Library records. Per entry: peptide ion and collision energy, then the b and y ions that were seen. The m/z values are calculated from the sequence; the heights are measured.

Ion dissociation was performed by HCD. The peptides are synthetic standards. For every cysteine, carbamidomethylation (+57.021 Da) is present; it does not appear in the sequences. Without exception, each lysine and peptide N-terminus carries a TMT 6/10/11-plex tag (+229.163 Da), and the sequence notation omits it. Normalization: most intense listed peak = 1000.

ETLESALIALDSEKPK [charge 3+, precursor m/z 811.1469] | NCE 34
359.213 = 160 <b1> | 376.276 = 60 <y1> | 415.797 = 250 <y3²⁺> | 460.260 = 90 <b2> | 473.328 = 560 <y2> |
480.318 = 50 <y4²⁺> | 523.834 = 1000 <y5²⁺> | 573.345 = 80 <b3> | 581.348 = 80 <y6²⁺> | 637.890 = 70 <y7²⁺> |
673.408 = 110 <y8²⁺> | 702.387 = 120 <b4> | 729.950 = 60 <y9²⁺> | 786.492 = 50 <y10²⁺> | 789.419 = 70 <b5> |
822.011 = 30 <y11²⁺> | 830.586 = 50 <y3> | 860.456 = 200 <b6> | 865.527 = 60 <y12²⁺> | 930.048 = 40 <y13²⁺> |
959.629 = 20 <y4> | 973.540 = 210 <b7> | 980.056 = 210 <b14²⁺> | 986.590 = 30 <y14²⁺> | 1037.114 = 60 <y15²⁺> |
1046.661 = 70 <y5> | 1086.624 = 100 <b8> | 1157.661 = 60 <b9> | 1161.688 = 90 <y6> | 1270.746 = 20 <b10> |
1274.772 = 60 <y7> | 1345.809 = 70 <y8> | 1385.773 = 110 <b11> | 1458.893 = 20 <y9> | 1601.847 = 20 <b13>

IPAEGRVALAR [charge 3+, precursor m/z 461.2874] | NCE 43
175.119 = 780 <y1> | 246.156 = 110 <y2> | 343.254 = 1000 <b1> | 359.240 = 130 <y3> | 371.738 = 610 <y7²⁺> |
427.258 = 170 <b6²⁺> | 430.277 = 430 <y4> | 436.259 = 30 <y8²⁺> | 440.307 = 70 <b2> | 471.778 = 40 <y9²⁺> |
476.793 = 70 <b7²⁺> | 511.344 = 330 <b3> | 512.311 = 250 <b8²⁺> | 520.304 = 780 <y10²⁺> | 529.346 = 420 <y5> |
568.853 = 100 <b9²⁺> | 604.372 = 60 <b10²⁺> | 640.387 = 160 <b4> | 697.408 = 50 <b5> | 742.468 = 20 <y7> |
1039.601 = 30 <y10>

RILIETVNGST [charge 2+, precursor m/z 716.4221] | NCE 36
120.066 = 260 <y1> | 207.098 = 200 <y2> | 264.119 = 20 <y3> | 378.162 = 50 <y4> | 386.271 = 160 <b1> |
427.787 = 670 <b5²⁺> | 477.230 = 10 <y5> | 478.311 = 970 <b6²⁺> | 499.355 = 50 <b2> | 527.845 = 530 <b7²⁺> |
584.866 = 1000 <b8²⁺> | 612.439 = 120 <b3> | 613.377 = 660 <b9²⁺> | 656.893 = 260 <b10²⁺> | 725.523 = 120 <b4> |
854.566 = 230 <b5> | 955.614 = 260 <b6> | 1054.682 = 130 <b7> | 1168.725 = 120 <b8> | 1225.747 = 60 <b9> |
1312.779 = 10 <b10>

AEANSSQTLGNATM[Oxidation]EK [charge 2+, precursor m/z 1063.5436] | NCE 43
301.207 = 600 <b1> | 376.276 = 570 <y1> | 430.250 = 1000 <b2> | 501.287 = 440 <b3> | 505.318 = 270 <y2> |
615.330 = 580 <b4> | 702.362 = 290 <b5> | 789.394 = 230 <b6> | 917.453 = 300 <b7> | 1018.500 = 210 <b8> |
1131.584 = 90 <b9> | 1188.606 = 50 <b10> | 1302.649 = 60 <b11>